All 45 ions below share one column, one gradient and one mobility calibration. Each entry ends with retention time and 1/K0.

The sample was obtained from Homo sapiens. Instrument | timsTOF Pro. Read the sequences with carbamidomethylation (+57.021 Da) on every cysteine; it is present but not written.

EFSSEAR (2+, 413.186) RT 12.4 min; 1/K0 = 0.800
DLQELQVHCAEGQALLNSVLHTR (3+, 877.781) RT 81.1 min; 1/K0 = 1.107
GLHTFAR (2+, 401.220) RT 16.4 min; 1/K0 = 0.785
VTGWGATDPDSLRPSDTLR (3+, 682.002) RT 55.7 min; 1/K0 = 0.929
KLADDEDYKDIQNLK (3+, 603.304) RT 40.4 min; 1/K0 = 0.886
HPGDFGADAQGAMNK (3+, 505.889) RT 30.5 min; 1/K0 = 0.829
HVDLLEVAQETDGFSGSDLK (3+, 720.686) RT 73.2 min; 1/K0 = 1.003
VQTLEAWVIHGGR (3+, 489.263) RT 58.5 min; 1/K0 = 0.830
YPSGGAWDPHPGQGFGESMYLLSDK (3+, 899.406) RT 74.7 min; 1/K0 = 1.023
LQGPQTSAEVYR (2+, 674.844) RT 35.1 min; 1/K0 = 0.958
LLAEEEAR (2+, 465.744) RT 16.3 min; 1/K0 = 0.812
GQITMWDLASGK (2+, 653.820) RT 65.4 min; 1/K0 = 0.944
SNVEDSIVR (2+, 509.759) RT 31.7 min; 1/K0 = 0.841
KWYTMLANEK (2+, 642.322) RT 42.5 min; 1/K0 = 0.968
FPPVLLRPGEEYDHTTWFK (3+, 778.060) RT 73.2 min; 1/K0 = 0.968
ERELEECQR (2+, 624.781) RT 12.8 min; 1/K0 = 0.887
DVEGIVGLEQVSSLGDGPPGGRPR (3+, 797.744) RT 72.9 min; 1/K0 = 1.005
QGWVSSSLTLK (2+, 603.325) RT 55.8 min; 1/K0 = 0.929
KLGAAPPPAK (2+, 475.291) RT 14.9 min; 1/K0 = 0.824
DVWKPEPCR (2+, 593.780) RT 31.7 min; 1/K0 = 0.890
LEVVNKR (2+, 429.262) RT 12.2 min; 1/K0 = 0.807
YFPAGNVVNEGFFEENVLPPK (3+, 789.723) RT 88.3 min; 1/K0 = 1.007
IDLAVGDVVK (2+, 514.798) RT 58.4 min; 1/K0 = 0.865
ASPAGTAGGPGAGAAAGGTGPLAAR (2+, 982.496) RT 39.5 min; 1/K0 = 1.098
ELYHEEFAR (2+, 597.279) RT 32.8 min; 1/K0 = 0.897
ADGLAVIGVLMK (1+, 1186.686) RT 83.9 min; 1/K0 = 1.326
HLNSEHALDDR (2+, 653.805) RT 15.1 min; 1/K0 = 0.945
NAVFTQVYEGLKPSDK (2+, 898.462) RT 56.6 min; 1/K0 = 1.150
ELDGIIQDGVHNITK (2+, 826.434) RT 60.0 min; 1/K0 = 1.142
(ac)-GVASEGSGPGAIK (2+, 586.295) RT 25.9 min; 1/K0 = 0.926
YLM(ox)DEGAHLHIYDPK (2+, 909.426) RT 43.6 min; 1/K0 = 1.133
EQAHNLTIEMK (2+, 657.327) RT 32.5 min; 1/K0 = 0.976
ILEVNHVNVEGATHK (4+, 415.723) RT 34.2 min; 1/K0 = 0.760
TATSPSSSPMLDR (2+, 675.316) RT 32.0 min; 1/K0 = 0.941
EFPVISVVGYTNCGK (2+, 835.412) RT 73.8 min; 1/K0 = 1.079
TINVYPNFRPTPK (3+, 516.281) RT 47.2 min; 1/K0 = 0.884
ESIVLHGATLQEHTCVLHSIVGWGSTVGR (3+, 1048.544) RT 70.5 min; 1/K0 = 1.169
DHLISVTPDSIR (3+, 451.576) RT 49.0 min; 1/K0 = 0.778
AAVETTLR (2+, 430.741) RT 24.8 min; 1/K0 = 0.791
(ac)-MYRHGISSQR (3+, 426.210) RT 27.2 min; 1/K0 = 0.764
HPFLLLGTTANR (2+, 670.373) RT 51.5 min; 1/K0 = 0.987
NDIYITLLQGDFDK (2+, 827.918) RT 85.5 min; 1/K0 = 1.078
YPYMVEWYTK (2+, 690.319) RT 67.1 min; 1/K0 = 0.987
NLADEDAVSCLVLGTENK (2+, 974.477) RT 72.7 min; 1/K0 = 1.161
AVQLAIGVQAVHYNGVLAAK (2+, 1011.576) RT 67.3 min; 1/K0 = 1.325